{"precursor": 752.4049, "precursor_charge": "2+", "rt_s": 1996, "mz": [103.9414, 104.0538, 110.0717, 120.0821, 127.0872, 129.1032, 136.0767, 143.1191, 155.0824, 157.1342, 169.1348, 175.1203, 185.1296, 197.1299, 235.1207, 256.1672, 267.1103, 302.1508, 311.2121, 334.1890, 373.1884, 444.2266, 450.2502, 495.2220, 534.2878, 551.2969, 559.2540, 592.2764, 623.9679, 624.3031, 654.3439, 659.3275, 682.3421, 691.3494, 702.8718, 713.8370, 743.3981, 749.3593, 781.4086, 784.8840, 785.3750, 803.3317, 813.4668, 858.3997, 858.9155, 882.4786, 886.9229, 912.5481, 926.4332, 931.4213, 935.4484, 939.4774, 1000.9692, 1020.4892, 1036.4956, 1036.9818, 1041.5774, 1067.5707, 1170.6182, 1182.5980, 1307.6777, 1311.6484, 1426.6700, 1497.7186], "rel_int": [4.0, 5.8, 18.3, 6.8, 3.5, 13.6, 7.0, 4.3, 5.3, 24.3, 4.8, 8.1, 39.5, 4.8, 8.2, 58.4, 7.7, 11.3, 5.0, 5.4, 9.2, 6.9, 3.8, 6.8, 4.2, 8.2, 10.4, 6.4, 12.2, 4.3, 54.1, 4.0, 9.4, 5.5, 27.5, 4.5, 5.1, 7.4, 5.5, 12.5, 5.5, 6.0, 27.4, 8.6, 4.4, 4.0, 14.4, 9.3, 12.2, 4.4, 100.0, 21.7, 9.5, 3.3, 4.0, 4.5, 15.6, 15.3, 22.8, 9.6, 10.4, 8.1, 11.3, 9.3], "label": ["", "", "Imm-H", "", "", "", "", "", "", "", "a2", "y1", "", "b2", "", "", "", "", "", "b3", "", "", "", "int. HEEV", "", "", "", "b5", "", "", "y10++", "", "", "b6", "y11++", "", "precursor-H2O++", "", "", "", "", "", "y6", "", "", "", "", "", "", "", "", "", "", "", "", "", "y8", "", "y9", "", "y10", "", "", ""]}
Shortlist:
  VPHEEVPWELLR (99%)
Precursor error: +4.7 ppm; Bond coverage: 7 of 11; Protein: 4-alpha-glucanotransferase (malQ, A0A4P6HLQ4); Location: 426-437; Precursor neutral mass: 1502.795 Da; Residues whose order the peaks leave open: P7-L11
Probably co-isolated: ALAMPGFAADEDKGTVMTGFAR, charge 3, m/z 752.70; its peaks: b2 185.1296, b3 256.1672, y4 450.2502, y5 551.2969, y6 682.3421, y7 781.4086, y9 939.4774, y10 1067.5707, y11 1182.5980, y12 1311.6484, y13 1426.6700, y14 1497.7186

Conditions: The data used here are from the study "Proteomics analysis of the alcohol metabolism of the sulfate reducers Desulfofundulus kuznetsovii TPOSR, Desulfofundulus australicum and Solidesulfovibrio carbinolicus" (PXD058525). Conditions of this sample: material: cells; genotype: wild type; treatment: electron donor: methanol; dose: 20 mM; medium: sulfate basal medium with cobalt and vitamin B12; time: mid-exponential phase. The proteins underwent trypsin digestion. Data were collected with HCD fragmentation on Orbitrap Exploris 480.